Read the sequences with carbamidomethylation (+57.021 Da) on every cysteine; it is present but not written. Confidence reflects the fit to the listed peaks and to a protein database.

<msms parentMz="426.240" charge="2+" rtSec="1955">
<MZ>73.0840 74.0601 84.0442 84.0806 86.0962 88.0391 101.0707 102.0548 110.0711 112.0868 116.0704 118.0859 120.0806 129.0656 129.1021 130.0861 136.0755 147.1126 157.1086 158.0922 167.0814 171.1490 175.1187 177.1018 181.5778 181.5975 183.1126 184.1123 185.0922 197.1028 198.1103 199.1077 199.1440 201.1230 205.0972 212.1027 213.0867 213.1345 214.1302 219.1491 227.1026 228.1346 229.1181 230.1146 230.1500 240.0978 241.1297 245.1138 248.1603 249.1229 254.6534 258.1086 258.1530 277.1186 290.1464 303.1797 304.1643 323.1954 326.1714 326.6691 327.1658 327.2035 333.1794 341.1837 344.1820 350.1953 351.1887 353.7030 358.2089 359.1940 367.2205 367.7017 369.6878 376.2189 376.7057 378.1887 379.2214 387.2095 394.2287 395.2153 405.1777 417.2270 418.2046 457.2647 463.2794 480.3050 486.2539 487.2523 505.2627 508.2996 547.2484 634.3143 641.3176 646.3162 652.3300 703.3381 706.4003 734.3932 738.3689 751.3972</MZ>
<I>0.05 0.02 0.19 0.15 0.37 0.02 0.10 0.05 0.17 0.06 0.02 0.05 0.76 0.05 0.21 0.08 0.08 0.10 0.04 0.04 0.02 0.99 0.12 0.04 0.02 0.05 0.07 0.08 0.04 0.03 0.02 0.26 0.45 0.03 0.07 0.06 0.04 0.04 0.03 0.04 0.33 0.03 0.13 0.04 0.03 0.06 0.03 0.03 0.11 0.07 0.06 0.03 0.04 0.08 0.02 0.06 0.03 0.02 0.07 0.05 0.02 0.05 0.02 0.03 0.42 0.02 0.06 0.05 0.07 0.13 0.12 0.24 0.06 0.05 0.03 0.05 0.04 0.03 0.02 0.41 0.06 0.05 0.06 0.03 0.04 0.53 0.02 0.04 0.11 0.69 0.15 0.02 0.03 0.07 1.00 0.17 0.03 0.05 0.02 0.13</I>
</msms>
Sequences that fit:
1. RTHLPEV, probability 55%
2. VVFEQTK as its M+1 isotope, probability 20%
Peaks accounted for, assuming the first:
508.2996: b4
480.3050: a4
344.1820: y3
395.2153: b3
86.0962: immonium L/I
367.7017: b6++
84.0442: immonium E-H2O
110.0711: immonium H
229.1181: y2-H2O
367.2205: a3
326.1714: y3-H2O
112.0868: immonium R-NH3
254.6534: b4++
303.1797: b5++
102.0548: immonium E
378.1887: b3-NH3
118.0859: y1
734.3932: b6
258.1530: b2
706.4003: a6
457.2647: y4
241.1297: b2-NH3
74.0601: immonium T

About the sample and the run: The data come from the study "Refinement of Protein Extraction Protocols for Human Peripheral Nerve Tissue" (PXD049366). The analysed material came from Homo sapiens. Digested with trypsin. The spectra come from Orbitrap Eclipse, and fragmentation was by HCD.